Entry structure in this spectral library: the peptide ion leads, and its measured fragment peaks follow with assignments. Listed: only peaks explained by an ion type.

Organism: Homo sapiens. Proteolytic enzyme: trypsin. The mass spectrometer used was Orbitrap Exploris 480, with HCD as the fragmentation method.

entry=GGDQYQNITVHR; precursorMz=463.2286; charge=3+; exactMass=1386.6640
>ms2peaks
136.076	0.52 [immonium Y]
175.119	0.52 [y_1]
230.077	0.24 [b_3]
244.093	0.21 [int(DQ)]
292.129	0.16 [int(QY)]
295.151	0.12 [y_2-NH3]
312.178	0.31 [y_2]
358.137	0.08 [b_4]
411.246	0.36 [y_3]
425.238	0.13 [y_7-H2O++]
425.730	0.20 [y_7-NH3++]
512.294	1.00 [y_4]
570.800	0.04 [y_9-H2O++]
571.295	0.07 [y_9-NH3++]
625.378	0.19 [y_5]
722.397	0.07 [y_6-NH3]
739.421	0.40 [y_6]
745.295	0.04 [b_7-H2O]
850.452	0.10 [y_7-NH3]
867.479	0.14 [y_7]
1030.546	0.05 [y_8]
END
P(correct): 99%

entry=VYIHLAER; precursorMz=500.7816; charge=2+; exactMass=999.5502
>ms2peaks
136.076	0.58 [immonium Y]
175.119	0.32 [y_1]
223.155	0.12 [int(IH-CO)]
235.144	0.65 [a_2]
251.150	0.21 [int(IH)]
263.139	0.35 [b_2]
313.175	1.00 [y_5++]
364.236	0.05 [int(IHL)]
369.717	0.23 [y_6++]
375.199	0.31 [y_3]
414.214	0.07 [int(YIH)]
451.249	0.12 [y_7++]
471.252	0.03 [y_4-NH3]
485.286	0.04 [a_4]
488.283	0.66 [y_4]
513.284	0.08 [b_4]
608.318	0.06 [y_5-NH3]
625.342	0.97 [y_5]
697.410	0.02 [b_6]
738.427	0.67 [y_6]
901.490	0.16 [y_7]
END
P(correct): 99%

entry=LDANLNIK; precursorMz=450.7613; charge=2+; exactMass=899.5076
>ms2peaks
129.102	0.05 [y_1-H2O]
130.086	0.02 [y_1-NH3]
147.113	0.05 [y_1]
201.123	1.00 [a_2]
229.118	0.13 [b_2]
260.197	0.05 [y_2]
299.171	0.04 [int(ANL)]
300.155	0.01 [b_3]
342.177	0.01 [int(NLN)]
357.213	0.04 [y_3-NH3]
374.240	0.10 [y_3]
413.214	0.05 [int(ANLN)]
509.271	0.01 [b_5-H2O]
584.340	0.06 [y_5-NH3]
601.366	0.05 [y_5]
655.378	0.02 [y_6-NH3]
672.404	0.38 [y_6]
END
P(correct): 99%

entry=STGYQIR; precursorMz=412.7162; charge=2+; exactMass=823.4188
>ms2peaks
136.076	0.17 [immonium Y]
161.092	0.31 [a_2]
175.119	0.19 [y_1]
189.087	0.15 [b_2]
221.092	0.03 [int(GY)]
228.098	0.07 [b_3-H2O]
271.176	0.04 [y_2-NH3]
288.203	0.10 [y_2]
290.166	0.02 [y_4++]
349.150	0.07 [int(GYQ)]
398.251	0.02 [y_3-H2O]
399.234	0.05 [y_3-NH3]
403.712	0.02 [precursor-H2O++]
416.261	0.18 [y_3]
562.295	0.01 [y_4-NH3]
579.325	0.18 [y_4]
619.321	0.03 [y_5-NH3]
636.347	1.00 [y_5]
719.387	0.02 [y_6-H2O]
737.395	0.06 [y_6]
END
P(correct): 99%